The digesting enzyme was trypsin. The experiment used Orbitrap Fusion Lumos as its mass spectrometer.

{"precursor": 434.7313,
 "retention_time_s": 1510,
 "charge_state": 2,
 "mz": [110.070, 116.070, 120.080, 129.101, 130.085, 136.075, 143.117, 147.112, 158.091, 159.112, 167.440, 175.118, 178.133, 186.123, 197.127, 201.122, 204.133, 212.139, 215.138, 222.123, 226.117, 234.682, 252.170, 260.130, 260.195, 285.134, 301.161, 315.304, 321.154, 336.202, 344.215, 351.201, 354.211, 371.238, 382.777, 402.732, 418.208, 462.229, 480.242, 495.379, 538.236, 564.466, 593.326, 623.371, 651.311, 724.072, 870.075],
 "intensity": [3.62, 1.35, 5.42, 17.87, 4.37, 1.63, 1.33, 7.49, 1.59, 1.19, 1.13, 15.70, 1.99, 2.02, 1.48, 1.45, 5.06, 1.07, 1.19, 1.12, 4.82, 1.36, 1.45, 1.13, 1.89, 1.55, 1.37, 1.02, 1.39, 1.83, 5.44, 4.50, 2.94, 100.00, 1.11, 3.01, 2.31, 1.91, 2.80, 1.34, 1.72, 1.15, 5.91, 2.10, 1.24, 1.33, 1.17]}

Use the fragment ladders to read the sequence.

The neutral mass calculated from the precursor m/z 434.7313 and charge 2+ is 867.448 Da.

Here is the y series, read from the C-terminus and starting from water plus a proton (19.018):
y1 147.112: +128.094 = K
y2 204.133: +57.021 = G
y3 351.201: +147.068 = F
y4 480.242: +129.041 = E
y5 593.326: +113.084 = L/I
From: last y ion; to: whole peptide (MH+); difference: 275.13 = a gap that may be F + Q, or K + M(+15.99) (this step gives no order)

What the steps support is [gap 275.13]LEFGK; they leave the rest open. L stands for leucine or isoleucine, which have the same mass.

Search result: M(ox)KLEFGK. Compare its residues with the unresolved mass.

275.13: M(ox)K, 275.130 by calculation
Peptide mass: 867.452 Da (calculated).

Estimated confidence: 99%
Ion assignments:
* 147.112 = y1
* 204.133 = y2
* 351.201 = y3
* 480.242 = y4
* 593.326 = y5
* 129.101 = y1-H2O
* 130.085 = y1-NH3
* 186.123 = y2-H2O
* 462.229 = y4-H2O
* 212.139 = b2-CH4SO
* 402.732 = precursor-CH4SO²⁺
* 120.080 = imm. F